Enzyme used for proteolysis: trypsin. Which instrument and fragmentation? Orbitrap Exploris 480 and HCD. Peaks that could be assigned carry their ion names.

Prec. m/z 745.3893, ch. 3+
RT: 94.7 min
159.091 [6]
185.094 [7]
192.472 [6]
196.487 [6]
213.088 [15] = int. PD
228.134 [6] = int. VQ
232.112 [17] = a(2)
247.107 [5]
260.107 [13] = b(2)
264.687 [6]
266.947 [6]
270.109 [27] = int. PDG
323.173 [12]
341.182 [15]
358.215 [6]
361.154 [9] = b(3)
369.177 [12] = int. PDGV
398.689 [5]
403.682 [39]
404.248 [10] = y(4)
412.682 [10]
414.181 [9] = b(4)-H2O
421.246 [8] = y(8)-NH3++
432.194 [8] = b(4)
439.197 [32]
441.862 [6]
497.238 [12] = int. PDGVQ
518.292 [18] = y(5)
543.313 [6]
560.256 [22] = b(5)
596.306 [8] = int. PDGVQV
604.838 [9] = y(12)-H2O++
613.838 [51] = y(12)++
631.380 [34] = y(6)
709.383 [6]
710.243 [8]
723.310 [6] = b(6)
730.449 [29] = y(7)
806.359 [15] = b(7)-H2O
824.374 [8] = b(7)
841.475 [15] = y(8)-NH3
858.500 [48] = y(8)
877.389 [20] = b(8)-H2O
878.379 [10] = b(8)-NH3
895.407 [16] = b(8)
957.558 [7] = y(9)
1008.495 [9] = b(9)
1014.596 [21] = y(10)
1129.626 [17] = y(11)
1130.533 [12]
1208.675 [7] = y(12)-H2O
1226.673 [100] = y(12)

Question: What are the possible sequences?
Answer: C(cam)VTAQYTALPDGVQVLNSGIK (prob. 99%)

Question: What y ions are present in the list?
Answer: y4, y5, y6, y7, y8, y9, y10, y11 and y12.

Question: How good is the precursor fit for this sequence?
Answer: theoretical_mz=745.3877; error=+2.1 ppm.

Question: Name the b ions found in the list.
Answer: b2, b3, b4, b5, b6, b7, b8 and b9.